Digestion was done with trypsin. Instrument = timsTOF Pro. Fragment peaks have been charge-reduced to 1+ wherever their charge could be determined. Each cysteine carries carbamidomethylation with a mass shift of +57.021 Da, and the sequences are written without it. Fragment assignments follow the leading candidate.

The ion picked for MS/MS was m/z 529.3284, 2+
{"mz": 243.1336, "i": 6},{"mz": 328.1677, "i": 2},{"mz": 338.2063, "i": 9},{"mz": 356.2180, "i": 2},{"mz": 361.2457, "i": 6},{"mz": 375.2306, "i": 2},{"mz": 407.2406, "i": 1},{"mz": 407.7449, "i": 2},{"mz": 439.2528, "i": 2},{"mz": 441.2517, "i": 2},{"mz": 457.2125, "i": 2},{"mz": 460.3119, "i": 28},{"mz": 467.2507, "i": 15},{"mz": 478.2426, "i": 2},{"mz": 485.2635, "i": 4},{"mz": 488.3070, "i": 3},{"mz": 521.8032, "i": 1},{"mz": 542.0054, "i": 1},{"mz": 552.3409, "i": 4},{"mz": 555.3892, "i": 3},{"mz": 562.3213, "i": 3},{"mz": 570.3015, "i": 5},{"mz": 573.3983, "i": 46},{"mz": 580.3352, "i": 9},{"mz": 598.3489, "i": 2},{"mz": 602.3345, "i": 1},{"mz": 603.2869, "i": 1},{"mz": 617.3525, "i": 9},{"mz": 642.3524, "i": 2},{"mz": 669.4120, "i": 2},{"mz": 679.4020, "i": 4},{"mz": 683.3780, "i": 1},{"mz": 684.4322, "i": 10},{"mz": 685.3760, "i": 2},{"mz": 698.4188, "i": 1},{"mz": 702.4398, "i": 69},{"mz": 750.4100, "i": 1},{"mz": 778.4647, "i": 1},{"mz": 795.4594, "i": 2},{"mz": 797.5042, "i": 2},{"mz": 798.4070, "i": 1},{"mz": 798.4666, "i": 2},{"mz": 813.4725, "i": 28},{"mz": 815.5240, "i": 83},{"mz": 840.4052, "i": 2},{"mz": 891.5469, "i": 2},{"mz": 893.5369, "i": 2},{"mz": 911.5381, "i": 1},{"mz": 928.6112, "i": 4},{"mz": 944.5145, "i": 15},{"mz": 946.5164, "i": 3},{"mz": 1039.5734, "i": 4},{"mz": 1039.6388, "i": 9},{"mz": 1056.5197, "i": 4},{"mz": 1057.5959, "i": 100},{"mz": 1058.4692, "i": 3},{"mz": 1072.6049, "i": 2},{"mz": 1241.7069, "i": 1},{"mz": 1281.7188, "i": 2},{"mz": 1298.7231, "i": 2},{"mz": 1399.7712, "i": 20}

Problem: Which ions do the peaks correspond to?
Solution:
243.1336 b2
338.2063 b3-18
356.2180 b3
361.2457 y2
460.3119 y3
467.2507 b4-18
485.2635 b4
555.3892 y4-18
573.3983 y4
580.3352 b5-18
598.3489 b5
679.4020 b6-18
684.4322 y5-18
702.4398 y5
797.5042 y6-18
815.5240 y6
893.5369 b7-18
911.5381 b7
928.6112 y7

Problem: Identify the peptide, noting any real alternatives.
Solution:
- ELLEIVK[hydroxyisobutyryl]K | probable, 90%

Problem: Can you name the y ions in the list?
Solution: y2, y3, y4, y5, y6 and y7.

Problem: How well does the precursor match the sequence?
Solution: Since the calculated m/z is 529.3288, the error works out to -0.8 ppm.

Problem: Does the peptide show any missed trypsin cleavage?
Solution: Zero missed sites.

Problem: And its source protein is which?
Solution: S-adenosylmethionine synthase isoform type-2 (Mat2a, Q3THS6), residues 344 to 351.